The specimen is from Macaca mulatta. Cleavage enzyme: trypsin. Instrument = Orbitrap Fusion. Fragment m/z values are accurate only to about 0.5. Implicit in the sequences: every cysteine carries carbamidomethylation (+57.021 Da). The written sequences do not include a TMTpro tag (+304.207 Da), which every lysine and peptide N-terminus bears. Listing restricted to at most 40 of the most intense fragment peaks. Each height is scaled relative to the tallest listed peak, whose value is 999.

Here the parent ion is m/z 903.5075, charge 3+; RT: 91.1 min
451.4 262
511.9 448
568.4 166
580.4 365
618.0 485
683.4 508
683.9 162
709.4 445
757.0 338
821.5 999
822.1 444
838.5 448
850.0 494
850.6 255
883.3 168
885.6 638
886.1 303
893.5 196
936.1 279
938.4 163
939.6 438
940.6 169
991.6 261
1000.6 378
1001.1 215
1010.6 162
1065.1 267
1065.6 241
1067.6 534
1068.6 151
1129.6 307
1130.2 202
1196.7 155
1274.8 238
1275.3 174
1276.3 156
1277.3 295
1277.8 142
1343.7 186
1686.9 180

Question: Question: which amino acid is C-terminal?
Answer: Lysine, i.e. K.

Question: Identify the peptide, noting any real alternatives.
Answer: LKGDIVMFEGATEEEK
Estimated probability: 99%
Alternatives: none close

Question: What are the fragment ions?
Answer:
451.4 → y(1)
511.9 → b(4)(2+)
568.4 → b(5)(2+)
580.4 → y(2)
618.0 → b(6)(2+)
683.4 → b(7)(2+)
709.4 → y(3)
757.0 → b(8)(2+)
821.5 → b(9)(2+)
838.5 → y(4)
850.0 → b(10)(2+)
850.6 → b(2)
885.6 → b(11)(2+)
936.1 → b(12)(2+)
939.6 → y(5)
940.6 → y(5) isotope
991.6 → b(13)-H2O(2+)
1000.6 → b(13)(2+)
1010.6 → y(6)
1065.1 → b(14)(2+)
1067.6 → y(7)
1068.6 → y(7) isotope
1129.6 → b(15)(2+)
1196.7 → y(8)
1343.7 → y(9)
1686.9 → y(12)